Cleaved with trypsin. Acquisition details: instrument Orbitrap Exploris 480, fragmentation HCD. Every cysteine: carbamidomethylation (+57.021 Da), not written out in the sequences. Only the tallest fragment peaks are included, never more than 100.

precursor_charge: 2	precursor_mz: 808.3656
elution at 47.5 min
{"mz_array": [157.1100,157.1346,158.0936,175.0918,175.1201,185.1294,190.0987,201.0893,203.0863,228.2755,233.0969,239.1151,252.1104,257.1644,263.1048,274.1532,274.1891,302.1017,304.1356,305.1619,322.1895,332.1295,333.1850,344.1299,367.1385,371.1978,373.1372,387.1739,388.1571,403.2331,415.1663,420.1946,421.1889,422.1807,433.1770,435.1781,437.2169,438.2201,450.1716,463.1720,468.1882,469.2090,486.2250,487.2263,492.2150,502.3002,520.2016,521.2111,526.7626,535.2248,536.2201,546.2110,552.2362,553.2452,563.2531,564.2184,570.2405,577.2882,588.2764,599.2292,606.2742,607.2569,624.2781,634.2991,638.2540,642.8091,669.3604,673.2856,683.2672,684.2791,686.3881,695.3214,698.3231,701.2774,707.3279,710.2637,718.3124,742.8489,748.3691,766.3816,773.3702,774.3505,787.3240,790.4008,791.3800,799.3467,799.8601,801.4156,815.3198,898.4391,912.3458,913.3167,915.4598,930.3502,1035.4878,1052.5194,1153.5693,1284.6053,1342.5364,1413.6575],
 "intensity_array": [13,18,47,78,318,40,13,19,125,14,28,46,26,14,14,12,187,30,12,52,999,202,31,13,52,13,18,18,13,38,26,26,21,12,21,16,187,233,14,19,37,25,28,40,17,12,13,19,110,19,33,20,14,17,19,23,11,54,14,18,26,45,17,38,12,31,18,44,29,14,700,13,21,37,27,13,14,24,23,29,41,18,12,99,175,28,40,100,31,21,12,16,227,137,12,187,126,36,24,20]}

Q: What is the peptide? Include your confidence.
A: MAEMTHNDPSVEVR
Confidence in the match: 0.99
Competing matches: n/a

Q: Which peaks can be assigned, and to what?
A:
157.11 → y1-18
158.09 → y1-17
175.09 → a2
175.12 → y1
201.09 → AE internal
203.09 → b2
233.10 → MT internal
239.12 → TH internal
252.11 → HN internal
257.16 → y2-17
274.19 → y2
304.14 → a3
332.13 → b3
367.14 → HND internal
403.23 → y3
433.18 → AEMT internal
435.18 → a4
463.17 → b4
468.19 → THND internal
502.30 → y4
526.76 → y9^2
546.21 → b5-18
564.22 → b5
577.29 → y10^2
607.26 → b11^2
634.30 → y11-17^2
642.81 → y11^2
669.36 → y6-17
673.29 → a6
683.27 → b6-18
686.39 → y6
698.32 → y12-18^2
701.28 → b6
707.33 → y12^2
742.85 → y13^2
787.32 → a7
799.86 → precursor-17^2
801.42 → y7
815.32 → b7
898.44 → y8-17
912.35 → b8-18
913.32 → b8-17
915.46 → y8
930.35 → b8
1035.49 → y9-17
1052.52 → y9
1153.57 → y10
1284.61 → y11
1413.66 → y12

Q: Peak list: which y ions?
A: y1, y2, y3, y4, y6, y7, y8, y9, y10, y11, y12 and y13.

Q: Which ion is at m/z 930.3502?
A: m/z 930.3502: b8, the first 8 residues (MAEMTHND), charge 1+.

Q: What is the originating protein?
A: Vitellogenin (VG, Q27309), residues 724 to 737 (other genes whose proteins hold it: 1).